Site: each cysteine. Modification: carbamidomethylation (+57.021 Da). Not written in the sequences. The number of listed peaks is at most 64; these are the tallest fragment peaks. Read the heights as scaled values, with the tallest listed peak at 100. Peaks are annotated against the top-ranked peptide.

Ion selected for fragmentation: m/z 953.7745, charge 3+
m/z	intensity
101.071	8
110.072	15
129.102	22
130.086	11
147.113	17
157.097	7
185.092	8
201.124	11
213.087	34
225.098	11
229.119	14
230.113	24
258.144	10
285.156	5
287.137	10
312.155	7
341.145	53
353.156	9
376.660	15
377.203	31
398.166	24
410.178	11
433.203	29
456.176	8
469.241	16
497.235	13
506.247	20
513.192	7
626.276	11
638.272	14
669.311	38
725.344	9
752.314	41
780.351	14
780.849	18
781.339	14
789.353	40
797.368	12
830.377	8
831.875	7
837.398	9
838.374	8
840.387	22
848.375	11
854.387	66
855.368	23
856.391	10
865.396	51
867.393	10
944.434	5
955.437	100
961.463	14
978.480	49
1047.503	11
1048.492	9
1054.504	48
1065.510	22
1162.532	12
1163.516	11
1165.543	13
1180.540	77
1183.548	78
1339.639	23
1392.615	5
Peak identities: 147.113 [y1 +K], 377.203 [y3 +TE], 506.247 [y4 +E], 669.311 [y5 +Y], 797.368 [y6 +Q], 854.387 [y7 +G], 955.437 [y8 +T], 1054.504 [y9 +V], 1183.548 [y10 +E], 1339.639 [y12 +GV], 840.387 [y15++ +PDQ], 225.098 [b2 +HS], 353.156 [b3 +Q], 410.178 [b4 +G], 638.272 [b6 +PM], 752.314 [b7 +N], 376.660 [b7++], 865.396 [b8 +L], 433.203 [b8++], 978.480 [b9 +L], 1065.510 [b10 +S], 1180.540 [b11 +D], 1392.615 [b13 +PD], 789.353 [b15++ +QG], 129.102 [y1-H2O], 130.086 [y1-NH3], 258.144 [y2-H2O], 1165.543 [y10-H2O], 725.344 [y13-H2O++], 831.875 [y15-NH3++], 848.375 [b8-NH3], 961.463 [b9-NH3], 1047.503 [b10-H2O], 1048.492 [b10-NH3], 1162.532 [b11-H2O], 1163.516 [b11-NH3], 830.377 [b16-NH3++], 944.434 [b18-NH3++], 837.398 [a8], 157.097 [internal-GV], 185.092 [internal-DP-CO], 201.124 [internal-LS], 213.087 [internal-DP], 229.119 [internal-VE], 285.156 [internal-QGV], 287.137 [internal-TGQ], 341.145 [internal-PDQ], 398.166 [internal-PDQG], 456.176 [internal-DPDQ], 497.235 [internal-PDQGV], 626.276 [internal-PDQGVE], 101.071 [immonium Q], 110.072 [immonium H]
Suggested sequence: HSQGPMNLLSDPDQGVEVTGQYETEK, probability 99%
Modifications: none
Precursor error: -0.4 ppm
Bond coverage: 21 of 25
Source protein: Inter-alpha-trypsin inhibitor heavy chain 4 (ITIH4, A0ABI7XZM6)
Location: 810-835
Organism: Felis catus
Stretches of unproven order: H1-S2, P5-M6, P12-D13, T24-E25

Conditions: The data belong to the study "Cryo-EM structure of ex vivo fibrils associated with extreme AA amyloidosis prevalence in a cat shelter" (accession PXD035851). The sample was sourced from Felis catus. Recorded for this sample: strain: domestic short hair; material: kidney; health: AA amyloidosis with renal failure; setting: animal shelter. The digest was prepared with trypsin. Mass spectrometer Q Exactive, fragmentation HCD.